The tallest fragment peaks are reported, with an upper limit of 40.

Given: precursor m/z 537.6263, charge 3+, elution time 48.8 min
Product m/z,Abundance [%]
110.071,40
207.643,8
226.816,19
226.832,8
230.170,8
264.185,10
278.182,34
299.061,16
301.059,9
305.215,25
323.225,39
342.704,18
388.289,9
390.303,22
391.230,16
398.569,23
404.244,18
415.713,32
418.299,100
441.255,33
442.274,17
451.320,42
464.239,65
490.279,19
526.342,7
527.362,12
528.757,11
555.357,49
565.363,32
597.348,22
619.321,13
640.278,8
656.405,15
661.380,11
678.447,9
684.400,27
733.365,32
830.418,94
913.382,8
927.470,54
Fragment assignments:
- 490.279: y4
- 619.321: y5 +E
- 733.365: y6 +N
- 830.418: y7 +P
- 415.713: y7++
- 927.470: y8 +P
- 464.239: y8++
- 528.757: y9++ +E
- 418.299: b1 +(tmtpro)-I
- 555.357: b2 +H
- 278.182: b2++
- 684.400: b3 +E
- 342.704: b3++
- 391.230: b4++ +P
- 390.303: a1
- 527.362: a2
- 656.405: a3
- 640.278: internal-PPNEMA
- 110.071: imm H
- 305.215: tag ion
Best match: (tmtpro)-IHEPPNEMAIR
Conf.: confident, 99%
Mods: a TMTpro tag on the N-terminus
Explained intensity: 66%
Backbone bonds with an ion: 7 of 10
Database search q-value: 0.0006
From protein: Ribonuclease R (vacB, Q6MQN7)
Protein's organism: Bdellovibrio bacteriovorus
Neutral mass: 1609.857 Da
Residues whose order the peaks leave open: M8-R11

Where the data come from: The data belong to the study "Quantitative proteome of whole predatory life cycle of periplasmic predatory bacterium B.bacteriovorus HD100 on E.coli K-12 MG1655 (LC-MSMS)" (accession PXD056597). Biological source: Bdellovibrio bacteriovorus HD100. The sample: strain: HD100 and K-12 MG1655; material: cell pellet; genotype: wild type; medium: Ca/HEPES buffer. Digested with trypsin. MS used: Orbitrap Fusion Lumos.